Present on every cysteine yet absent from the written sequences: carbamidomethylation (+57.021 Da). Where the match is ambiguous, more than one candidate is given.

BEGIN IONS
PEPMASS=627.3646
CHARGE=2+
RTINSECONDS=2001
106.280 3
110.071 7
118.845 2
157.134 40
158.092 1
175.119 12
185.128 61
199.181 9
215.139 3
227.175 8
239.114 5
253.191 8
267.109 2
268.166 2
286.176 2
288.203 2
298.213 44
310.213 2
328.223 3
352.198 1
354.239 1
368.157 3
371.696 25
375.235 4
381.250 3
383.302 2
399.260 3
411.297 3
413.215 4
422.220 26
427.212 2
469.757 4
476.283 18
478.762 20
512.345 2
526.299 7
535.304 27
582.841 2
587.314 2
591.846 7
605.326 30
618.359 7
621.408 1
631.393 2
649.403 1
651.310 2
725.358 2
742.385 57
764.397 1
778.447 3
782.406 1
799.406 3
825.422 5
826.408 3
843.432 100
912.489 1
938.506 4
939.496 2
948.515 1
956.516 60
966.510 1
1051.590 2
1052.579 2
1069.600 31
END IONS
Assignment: ALLLTHETSIR
Certainty: confident
Mods: none; Intensity explained: 95%; Cleavages seen: 10 of 10; Source protein: Fibrinogen gamma chain (Fgg, Q8VCM7); Organism: Mus musculus; Neutral mass: 1252.715 Da; Stretches of unproven order: none
Identified fragments:
110.071,imm(H)
157.134,a2
158.092,y1-NH3
175.119,y1
185.128,b2
199.181,int LL-CO
215.139,int LT
227.175,int LL
239.114,int TH
267.109,int HE
288.203,y2
298.213,b3
310.213,int LLT-H2O
328.223,int LLT
352.198,int LTH
368.157,int THE
371.696,y6 2+
375.235,y3
383.302,a4
411.297,b4
413.215,y7-H2O 2+
422.220,y7 2+
469.757,y8-H2O 2+
476.283,y4
478.762,y8 2+
512.345,b5
526.299,y9-H2O 2+
535.304,y9 2+
582.841,y10-H2O 2+
587.314,y5-H2O
591.846,y10 2+
605.326,y5
618.359,precursor-H2O 2+
621.408,a6
631.393,b6-H2O
649.403,b6
725.358,y6-NH3
742.385,y6
778.447,b7
825.422,y7-H2O
826.408,y7-NH3
843.432,y7
938.506,y8-H2O
939.496,y8-NH3
948.515,b9-H2O
956.516,y8
1051.590,y9-H2O
1052.579,y9-NH3
1069.600,y9

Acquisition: The sample material stems from Mus musculus. Proteins from plasma digested with trypsin, peptides fractionated offline (Dionex Ultimate 3000), separated by Easy-nLC 1200 and measured on Orbitrap Exploris 480 or Q Exactive HF; DDA library runs, DIA for samples. Conditions of this sample: material: blood plasma. Digest: trypsin. These are HCD spectra.